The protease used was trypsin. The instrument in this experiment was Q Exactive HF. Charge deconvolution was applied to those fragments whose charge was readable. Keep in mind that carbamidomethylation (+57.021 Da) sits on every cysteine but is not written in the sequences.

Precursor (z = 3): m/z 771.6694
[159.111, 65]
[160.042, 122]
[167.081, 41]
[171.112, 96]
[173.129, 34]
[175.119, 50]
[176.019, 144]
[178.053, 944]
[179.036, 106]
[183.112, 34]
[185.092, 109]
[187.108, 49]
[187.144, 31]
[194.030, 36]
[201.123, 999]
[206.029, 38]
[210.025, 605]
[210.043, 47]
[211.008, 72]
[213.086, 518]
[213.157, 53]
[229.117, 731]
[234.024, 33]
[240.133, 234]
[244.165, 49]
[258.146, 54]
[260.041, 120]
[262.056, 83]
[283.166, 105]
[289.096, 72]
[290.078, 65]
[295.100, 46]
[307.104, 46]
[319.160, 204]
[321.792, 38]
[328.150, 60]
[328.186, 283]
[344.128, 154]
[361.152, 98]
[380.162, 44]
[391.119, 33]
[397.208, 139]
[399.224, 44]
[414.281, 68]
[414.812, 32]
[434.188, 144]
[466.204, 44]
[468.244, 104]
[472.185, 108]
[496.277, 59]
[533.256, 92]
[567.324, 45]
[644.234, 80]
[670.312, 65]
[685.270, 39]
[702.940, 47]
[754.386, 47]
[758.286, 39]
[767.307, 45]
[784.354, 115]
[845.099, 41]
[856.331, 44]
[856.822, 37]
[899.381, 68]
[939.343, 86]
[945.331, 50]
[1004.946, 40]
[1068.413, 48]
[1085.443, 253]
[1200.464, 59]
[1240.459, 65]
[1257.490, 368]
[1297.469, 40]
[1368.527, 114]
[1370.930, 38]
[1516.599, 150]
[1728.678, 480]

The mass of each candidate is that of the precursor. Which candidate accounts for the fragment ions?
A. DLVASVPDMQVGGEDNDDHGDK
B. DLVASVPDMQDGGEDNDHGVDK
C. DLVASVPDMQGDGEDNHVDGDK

Option C. How many b and y ions match? 7 for A, 10 for B and 14 for C.

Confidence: 99%
Assignments: int(SV-CO) (159.111); int(VA) (171.112); int(PD-CO) (185.092); int(SV) (187.108); a2 (201.123); int(PD) (213.086); int(LV) (213.157); b2 (229.117); int(VAS-H2O) (240.133); int(VAS) (258.146); y3 (319.160); b3 (328.186); int(PDM) (344.128); b4 (399.224); y4 (434.188); int(DNHV) (466.204); b5-H2O (468.244); int(PDMQ) (472.185); y5 (533.256); int(PDMQGD) (644.234); y6 (670.312); y7 (784.354); y16-NH3²⁺ (856.331); y8 (899.381); y10-NH3 (1068.413); y10 (1085.443); y11 (1200.464); y12-NH3 (1240.459); y12 (1257.490); y13-NH3 (1368.527); y14 (1516.599); y16 (1728.678)